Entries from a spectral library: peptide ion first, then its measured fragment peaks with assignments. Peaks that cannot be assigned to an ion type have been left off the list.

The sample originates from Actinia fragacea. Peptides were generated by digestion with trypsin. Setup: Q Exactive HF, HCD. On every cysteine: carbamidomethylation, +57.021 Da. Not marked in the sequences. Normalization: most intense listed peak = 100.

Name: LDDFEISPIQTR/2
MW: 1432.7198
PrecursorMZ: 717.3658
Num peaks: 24
102.055 6 imm E
112.087 6 imm R-NH3
120.080 43 imm F
175.118 16 y1
201.122 19 a2
229.118 17 b2
235.107 17 int(DF-CO)
243.133 7 int(EI)
263.102 10 int(DF)
276.166 8 y2
277.118 15 int(FE)
344.144 49 b3
378.127 6 int(DDF)
390.201 8 int(FEI)
392.144 13 int(DFE)
507.168 9 int(DDFE)
592.260 6 a5
614.359 46 y5
620.255 12 b5
701.391 100 y6
814.474 75 y7
943.516 43 y8
1205.613 11 y10
1320.644 11 y11
Confidence: 0.99